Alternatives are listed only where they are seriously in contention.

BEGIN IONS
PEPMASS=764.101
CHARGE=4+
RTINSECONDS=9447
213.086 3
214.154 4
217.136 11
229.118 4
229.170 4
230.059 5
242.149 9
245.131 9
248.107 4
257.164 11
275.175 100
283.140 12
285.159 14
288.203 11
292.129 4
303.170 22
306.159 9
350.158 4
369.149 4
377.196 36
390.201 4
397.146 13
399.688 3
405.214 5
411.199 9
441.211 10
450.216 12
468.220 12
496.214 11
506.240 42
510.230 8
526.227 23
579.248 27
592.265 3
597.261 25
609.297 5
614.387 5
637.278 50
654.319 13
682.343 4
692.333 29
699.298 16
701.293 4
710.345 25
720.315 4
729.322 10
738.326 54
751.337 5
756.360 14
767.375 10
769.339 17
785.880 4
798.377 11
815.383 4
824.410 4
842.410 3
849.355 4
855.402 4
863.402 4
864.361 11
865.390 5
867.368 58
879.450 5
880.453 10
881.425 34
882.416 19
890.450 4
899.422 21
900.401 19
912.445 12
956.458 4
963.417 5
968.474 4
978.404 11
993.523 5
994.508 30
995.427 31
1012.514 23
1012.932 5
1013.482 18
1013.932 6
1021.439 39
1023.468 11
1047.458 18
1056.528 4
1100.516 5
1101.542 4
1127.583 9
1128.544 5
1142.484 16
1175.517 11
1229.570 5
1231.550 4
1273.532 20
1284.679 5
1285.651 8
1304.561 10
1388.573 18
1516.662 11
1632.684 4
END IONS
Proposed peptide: [Carbamyl]-FLSNGHVTIPGQQDKDMFQETMEAMR (likely, 75%)
Measured neutral mass: 3052.375 Da
What each peak is: y7 = 867.368, y6 = 738.326, y5 = 637.278, y4 = 506.240, y17^2 = 1021.439, y3 = 377.196, b8-H2O = 881.425, y8 = 995.427, b9-H2O = 994.508, int. PGQQD = 526.227, b9 = 1012.514, b8 = 899.422, y10 = 1273.532, b8-NH3 = 882.416, y11 = 1388.573, y9 = 1142.484, int. PGQQDK = 654.319, int. PGQ = 283.140, b8^2 = 450.216, b7 = 798.377, y12 = 1516.662, y8-NH3 = 978.404, b8-H2O^2 = 441.211, y2 = 306.159, int. PGQQ = 411.199, y17-NH3^2 = 1012.932, y7-H2O = 849.355, b6^2 = 350.158, b17^2 = 956.458, y6-H2O = 720.315, b15-H2O^2 = 824.410

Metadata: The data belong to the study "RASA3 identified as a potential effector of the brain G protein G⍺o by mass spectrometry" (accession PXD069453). Organism of origin: Mus musculus. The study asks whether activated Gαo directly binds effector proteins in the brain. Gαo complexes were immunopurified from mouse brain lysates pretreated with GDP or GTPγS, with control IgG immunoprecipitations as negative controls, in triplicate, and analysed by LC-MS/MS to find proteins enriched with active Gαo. Sample details: material: whole brain lysate immunoprecipitate; treatment: anti-Gαo IP, GTPγS; dose: 100 µM nucleotide; extract: gel plug in-gel tryptic digest. Digested with trypsin. Acquired on Q Exactive Plus.